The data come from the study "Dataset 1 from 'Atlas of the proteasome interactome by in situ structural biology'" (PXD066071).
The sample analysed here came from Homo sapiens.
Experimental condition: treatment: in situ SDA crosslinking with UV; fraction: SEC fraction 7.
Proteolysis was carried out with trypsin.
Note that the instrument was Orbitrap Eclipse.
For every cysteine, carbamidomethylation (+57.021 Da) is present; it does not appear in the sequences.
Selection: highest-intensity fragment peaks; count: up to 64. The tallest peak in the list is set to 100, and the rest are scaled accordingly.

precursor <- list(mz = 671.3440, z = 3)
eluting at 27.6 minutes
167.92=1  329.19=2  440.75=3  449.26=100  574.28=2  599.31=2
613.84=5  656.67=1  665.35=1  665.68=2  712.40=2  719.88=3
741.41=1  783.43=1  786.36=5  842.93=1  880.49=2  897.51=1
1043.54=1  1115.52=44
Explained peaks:
- y8++, 449.26
- b10, 1115.52
- b7, 786.36
- y11++, 613.84
- y13++, 719.88
- y8-NH3++, 440.75
- p-NH3+++, 665.68
- y3, 329.19
- y6-NH3, 712.40
- b5, 574.28
- y8-NH3, 880.49
- y5-NH3, 599.31
- y7-NH3, 783.43
- y8, 897.51
- p-H2O+++, 665.35
Ranking: {"MATNRPDTLDPALMRPGR": 0.60}
Neutral mass: 2011.010 Da